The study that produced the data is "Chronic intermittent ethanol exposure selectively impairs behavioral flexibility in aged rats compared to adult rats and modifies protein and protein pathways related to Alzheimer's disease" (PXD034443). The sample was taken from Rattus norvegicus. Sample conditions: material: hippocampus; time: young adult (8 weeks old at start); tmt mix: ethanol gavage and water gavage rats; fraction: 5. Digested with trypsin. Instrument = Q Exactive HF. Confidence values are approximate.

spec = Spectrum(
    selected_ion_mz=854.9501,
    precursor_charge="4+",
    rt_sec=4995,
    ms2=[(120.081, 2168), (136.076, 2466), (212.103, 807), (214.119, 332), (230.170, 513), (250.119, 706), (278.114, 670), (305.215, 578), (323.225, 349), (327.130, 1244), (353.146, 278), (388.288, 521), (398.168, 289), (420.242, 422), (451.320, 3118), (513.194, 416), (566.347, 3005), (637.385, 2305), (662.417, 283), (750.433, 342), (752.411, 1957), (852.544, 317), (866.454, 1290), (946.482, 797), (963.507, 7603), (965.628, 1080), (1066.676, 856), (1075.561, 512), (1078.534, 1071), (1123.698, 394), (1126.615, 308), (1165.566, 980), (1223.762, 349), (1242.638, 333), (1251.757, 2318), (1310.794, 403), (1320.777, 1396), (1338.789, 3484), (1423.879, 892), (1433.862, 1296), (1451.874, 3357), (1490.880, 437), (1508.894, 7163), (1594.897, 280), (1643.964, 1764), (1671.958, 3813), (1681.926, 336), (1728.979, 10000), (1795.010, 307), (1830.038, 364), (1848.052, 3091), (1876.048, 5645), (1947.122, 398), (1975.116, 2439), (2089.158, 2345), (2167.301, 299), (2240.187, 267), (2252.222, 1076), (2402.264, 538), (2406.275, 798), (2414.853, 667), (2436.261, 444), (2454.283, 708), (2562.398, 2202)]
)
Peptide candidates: {"(tmtpro)-DK(tmtpro)ITGQSLGYGFVNYSDPNDADK(tmtpro)": "99%"}
Mods: a TMTpro tag on the N-terminus, a TMTpro tag on K2 and a TMTpro tag on K23
Formula: C133[13C]21H237N31[15N]6O49
Theoretical neutral mass: 3415.7718 Da
Mass error: -0.1 ppm
Intensity explained: 91%
Cleavages seen: 22 of 22
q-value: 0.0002
From protein: ELAV-like protein (Elavl3, A0A8I6ATM0)
Protein's organism: Rattus norvegicus
Observed mass: 3415.771 Da
Identified fragments: b11 (1728.98); y6 (963.51); b9 (1508.89); b12 (1876.05); b10 (1671.96); b7 (1338.79); b8 (1451.87); y1 (451.32); a12 (1848.05); y2 (566.35); immonium Y (136.08); b13 (1975.12); b14 (2089.16); b6 (1251.76); y3 (637.39); immonium F (120.08); y4 (752.41); a10 (1643.96); b7-H2O (1320.78); b8-H2O (1433.86); y5 (866.45); internal-DPN (327.13); b3 (965.63); b15 (2252.22); y7 (1078.53); y8 (1165.57); a8 (1423.88); b4 (1066.68); internal-PN (212.10); y6-NH3 (946.48); b17 (2454.28); internal-NY-CO (250.12); internal-NY (278.11); tag ion (305.22); b17-H2O (2436.26); b9-H2O (1490.88); b1 (420.24); internal-PNDAD (513.19); a7 (1310.79); a13 (1947.12); b5 (1123.70); a6 (1223.76); internal-VN (214.12); b2 (852.54); b15^2 (1126.62); internal-PNDA (398.17)